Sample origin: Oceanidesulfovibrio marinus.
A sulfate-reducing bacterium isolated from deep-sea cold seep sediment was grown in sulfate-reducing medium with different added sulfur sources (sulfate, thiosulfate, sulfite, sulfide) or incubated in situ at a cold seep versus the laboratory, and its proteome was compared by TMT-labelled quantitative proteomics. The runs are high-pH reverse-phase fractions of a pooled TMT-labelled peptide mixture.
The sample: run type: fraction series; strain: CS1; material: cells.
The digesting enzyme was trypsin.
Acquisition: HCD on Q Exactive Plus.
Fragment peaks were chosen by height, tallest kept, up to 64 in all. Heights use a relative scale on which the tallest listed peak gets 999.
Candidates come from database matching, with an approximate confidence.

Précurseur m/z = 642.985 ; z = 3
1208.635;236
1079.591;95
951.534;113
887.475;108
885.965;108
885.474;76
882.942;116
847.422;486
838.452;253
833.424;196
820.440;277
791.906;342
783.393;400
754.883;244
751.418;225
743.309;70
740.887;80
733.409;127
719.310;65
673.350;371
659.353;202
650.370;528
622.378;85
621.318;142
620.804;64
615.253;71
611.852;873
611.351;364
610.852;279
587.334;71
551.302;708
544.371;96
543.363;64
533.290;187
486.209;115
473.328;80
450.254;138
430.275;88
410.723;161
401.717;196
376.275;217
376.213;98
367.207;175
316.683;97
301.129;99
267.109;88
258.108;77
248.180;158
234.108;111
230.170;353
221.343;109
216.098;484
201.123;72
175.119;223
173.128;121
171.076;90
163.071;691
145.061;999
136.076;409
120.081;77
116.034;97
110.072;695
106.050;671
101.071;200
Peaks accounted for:
  106.050 y1 +S
  163.071 y2 +G
  234.108 y3 +A
  719.310 y7
  450.254 b2 +(+229.16)-GY
  551.302 b3 +T
  650.370 b4 +V
  751.418 b5 +T
  838.452 b6 +S
  951.534 b7 +L
  1079.591 b8 +Q
  1208.635 b9 +E
  673.350 b10(2+) +H
  754.883 b11(2+) +Y
  783.393 b12(2+) +G
  847.422 b13(2+) +Q
  882.942 b14(2+) +A
  145.061 y2-H2O
  216.098 y3-H2O
  533.290 b3-H2O
  733.409 b5-H2O
  820.440 b6-H2O
  622.378 a4
  173.128 internal TV-CO
  201.123 internal TV
  258.108 internal QE
  267.109 internal EH
  301.129 internal HY
  486.209 internal HYGQ
  101.071 Imm-Q
  110.072 Imm-H
  136.076 Imm-Y
  230.170 whole tag
Putative IDs: {"(+229.16)-GYTVTSLQEHYGQAGS": "99%"}
Molecular formula: C81[13C]4H128N21[15N]O29
Calculated mass: 1925.9322 Da
Share of listed intensity explained: 66%
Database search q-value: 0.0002
From protein: Carbamoyl phosphate synthase large chain (carB, A0ABX6NID7)
Observed mass: 1925.933 Da